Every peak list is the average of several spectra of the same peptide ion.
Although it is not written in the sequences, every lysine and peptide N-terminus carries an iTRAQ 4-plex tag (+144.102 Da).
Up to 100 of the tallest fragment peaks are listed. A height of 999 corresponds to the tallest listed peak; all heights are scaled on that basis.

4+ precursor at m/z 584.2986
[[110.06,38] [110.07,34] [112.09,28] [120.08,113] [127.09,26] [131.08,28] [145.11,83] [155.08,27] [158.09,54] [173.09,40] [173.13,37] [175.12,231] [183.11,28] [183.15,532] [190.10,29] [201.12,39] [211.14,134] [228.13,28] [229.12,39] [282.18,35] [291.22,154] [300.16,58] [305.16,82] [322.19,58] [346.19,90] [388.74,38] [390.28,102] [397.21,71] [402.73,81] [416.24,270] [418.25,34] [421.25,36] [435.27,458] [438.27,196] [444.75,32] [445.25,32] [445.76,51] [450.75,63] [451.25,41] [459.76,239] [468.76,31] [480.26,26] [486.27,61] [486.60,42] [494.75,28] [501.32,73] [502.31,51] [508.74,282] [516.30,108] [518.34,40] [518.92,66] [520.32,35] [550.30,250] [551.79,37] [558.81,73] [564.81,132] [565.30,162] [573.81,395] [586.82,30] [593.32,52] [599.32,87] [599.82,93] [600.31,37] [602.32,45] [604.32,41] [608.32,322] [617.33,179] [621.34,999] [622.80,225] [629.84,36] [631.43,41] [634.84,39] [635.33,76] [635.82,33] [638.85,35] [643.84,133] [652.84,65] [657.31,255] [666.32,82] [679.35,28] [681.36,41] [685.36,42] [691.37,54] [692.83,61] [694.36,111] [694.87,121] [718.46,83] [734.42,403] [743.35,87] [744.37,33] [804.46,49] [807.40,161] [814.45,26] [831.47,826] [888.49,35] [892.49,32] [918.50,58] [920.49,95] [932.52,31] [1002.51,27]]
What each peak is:
- 175.12: y1
- 322.19: y2
- 435.27: y3
- 550.30: y4
- 621.34: y5
- 734.42: y6
- 831.47: y7
- 416.24: y7(2+)
- 932.52: y8
- 438.27: b2
- 508.74: b7(2+)
- 622.80: b9(2+)
- 666.32: b10(2+)
- 158.09: y1-NH3
- 305.16: y2-NH3
- 418.25: y3-NH3
- 814.45: y7-NH3
- 691.37: b5-H3PO4
- 346.19: b5-H3PO4(2+)
- 804.46: b6-H3PO4
- 402.73: b6-H3PO4(2+)
- 918.50: b7-H3PO4
- 459.76: b7-H3PO4(2+)
- 516.30: b8-H3PO4(2+)
- 573.81: b9-H3PO4(2+)
- 617.33: b10-H3PO4(2+)
- 657.31: b10-H2O(2+)
- 652.84: b11-H3PO4(2+)
- 692.83: b11-H2O(2+)
- 743.35: b12-H2O(2+)
- 155.08: int(AT-H2O)
- 173.09: int(AT)
- 173.13: int(SL-CO)
- 183.11: int(SL-H2O)
- 183.15: int(PI-CO)
- 201.12: int(SL)
- 211.14: int(PI)
- 228.13: int(LN)
- 229.12: int(LD)
- 282.18: int(PIA)
- 300.16: int(IAD)
- 397.21: int(PIAD)
- 110.07: immonium H
- 112.09: immonium R-NH3
- 120.08: immonium F
- 145.11: intact tag
ID: HRPS(+79.97)SLNLDSATPIADLFR (weak); alternatively HRPSS(+79.97)LNLDSATPIADLFR (weak)
Localization is not certain.
Protein match: Rho GTPase-activating protein 31 (Arhgap31, A6X8Z5)
Position in protein: 1089-1107
Protein's organism: Mus musculus

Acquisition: The sample material stems from Mus musculus. Fragmentation by HCD.